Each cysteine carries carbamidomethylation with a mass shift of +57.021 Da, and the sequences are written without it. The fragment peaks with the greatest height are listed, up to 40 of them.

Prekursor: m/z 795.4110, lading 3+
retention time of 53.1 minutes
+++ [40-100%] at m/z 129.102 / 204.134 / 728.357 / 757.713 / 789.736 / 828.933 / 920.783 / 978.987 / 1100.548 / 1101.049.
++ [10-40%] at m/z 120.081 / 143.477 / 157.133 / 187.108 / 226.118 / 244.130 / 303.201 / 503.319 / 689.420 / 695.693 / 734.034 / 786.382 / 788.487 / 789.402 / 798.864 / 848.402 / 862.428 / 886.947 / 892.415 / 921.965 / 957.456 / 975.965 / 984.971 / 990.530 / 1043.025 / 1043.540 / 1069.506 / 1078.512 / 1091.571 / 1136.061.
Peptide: no peptide assigned
Neutral mass: 2383.211 Da

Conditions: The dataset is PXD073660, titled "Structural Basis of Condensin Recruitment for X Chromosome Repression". organism=Caenorhabditis elegans. Experimental condition: treatment: BS3 cross-linking; dose: 0.5 mM BS3; extract: in-gel trypsin digest of cross-linked bands. The enzyme used for digestion was trypsin. Instrument used: Orbitrap Ascend.